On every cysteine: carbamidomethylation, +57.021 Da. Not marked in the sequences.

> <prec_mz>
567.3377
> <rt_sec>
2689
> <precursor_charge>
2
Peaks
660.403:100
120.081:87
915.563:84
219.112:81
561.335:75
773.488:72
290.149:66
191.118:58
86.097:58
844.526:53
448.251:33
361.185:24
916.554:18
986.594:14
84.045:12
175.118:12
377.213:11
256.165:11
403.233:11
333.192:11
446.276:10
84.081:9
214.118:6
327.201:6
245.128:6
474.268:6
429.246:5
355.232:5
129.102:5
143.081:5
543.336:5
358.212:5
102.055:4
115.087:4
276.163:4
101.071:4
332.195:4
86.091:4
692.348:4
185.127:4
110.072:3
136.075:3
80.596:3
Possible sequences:
#1 FAAALVLATTR (confident, 99%)
Modified residues: none
Theoretical neutral mass: 1132.6604 Da
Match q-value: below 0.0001
Protein: YbaK-like protein (RAM_02205, A0A9R0NQT9)
Position in protein: 80-90
Measured neutral mass: 1132.661 Da
What each peak is: {"86.097": "Imm-L/I", "115.087": "int. AA-CO", "120.081": "Imm-F", "143.081": "int. AA", "175.118": "y1", "185.127": "int. AL", "191.118": "a2", "214.118": "int. AAA", "219.112": "b2", "256.165": "int. AAL", "276.163": "y2", "290.149": "b3", "327.201": "int. AAAL", "333.192": "a4", "355.232": "int. AALV", "361.185": "b4", "377.213": "y3", "446.276": "a5", "448.251": "y4", "474.268": "b5", "561.335": "y5", "660.403": "y6", "773.488": "y7", "844.526": "y8", "915.563": "y9", "986.594": "y10"}

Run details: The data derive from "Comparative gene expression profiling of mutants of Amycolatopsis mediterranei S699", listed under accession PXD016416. Derived from Amycolatopsis mediterranei S699. Cells lysed in SDS/DTT buffer with heat-freeze cycles and bead beating, acetone/TCA precipitation, trypsin digestion (in-solution or in-gel), nanoLC C18 reversed-phase with data-dependent MS/MS on an Orbitrap. Recorded for this sample: material: cells. Proteolysis was carried out with trypsin. Instrument used: Q Exactive.